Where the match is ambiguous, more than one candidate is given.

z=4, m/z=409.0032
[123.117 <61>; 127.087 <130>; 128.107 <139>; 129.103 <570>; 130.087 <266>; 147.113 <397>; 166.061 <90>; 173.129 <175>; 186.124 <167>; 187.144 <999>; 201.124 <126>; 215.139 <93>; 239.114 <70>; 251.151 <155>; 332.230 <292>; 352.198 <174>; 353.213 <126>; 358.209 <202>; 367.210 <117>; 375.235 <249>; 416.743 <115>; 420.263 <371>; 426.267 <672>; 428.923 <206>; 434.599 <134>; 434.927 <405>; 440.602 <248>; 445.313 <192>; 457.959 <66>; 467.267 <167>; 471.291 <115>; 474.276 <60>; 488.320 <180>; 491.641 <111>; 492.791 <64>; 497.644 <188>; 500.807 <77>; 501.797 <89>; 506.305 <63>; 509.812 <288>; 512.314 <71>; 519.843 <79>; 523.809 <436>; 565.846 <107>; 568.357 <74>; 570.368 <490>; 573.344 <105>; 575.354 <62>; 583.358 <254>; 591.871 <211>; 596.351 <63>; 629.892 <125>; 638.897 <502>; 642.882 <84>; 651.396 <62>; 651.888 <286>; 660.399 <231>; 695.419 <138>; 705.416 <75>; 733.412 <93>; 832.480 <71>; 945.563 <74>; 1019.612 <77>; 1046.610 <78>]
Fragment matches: 129.10 is y(1)-H2O; 130.09 is y(1)-NH3; 147.11 is y(1); 173.13 is a(2); 201.12 is b(2); 352.20 is TIH internal; 358.21 is y(3)-NH3; 375.24 is y(3); 420.26 is b(12) 3+; 440.60 is y(12) 3+; 467.27 is b(9) 2+; 471.29 is y(4)-NH3; 488.32 is y(4); 523.81 is b(10) 2+; 570.37 is y(5)-NH3; 573.34 is b(11) 2+; 583.36 is y(11)-NH3 2+; 591.87 is y(11) 2+; 629.89 is b(12) 2+; 651.40 is y(12)-H2O 2+; 651.89 is y(12)-NH3 2+; 660.40 is y(12) 2+; 1046.61 is b(10)
Peptide candidates:
1. VTIHTARPGIVIGK[+43.0058]K (prob. 90%)
Modified residues: carbamylation on K14; Precursor mass error: +0.1 ppm; Explained intensity: 45%; Backbone bonds with an ion: 8 of 14; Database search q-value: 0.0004; Neutral mass: 1631.984 Da

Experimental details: Proteolysis: trypsin. The spectra come from Q Exactive HF, and fragmentation was by HCD.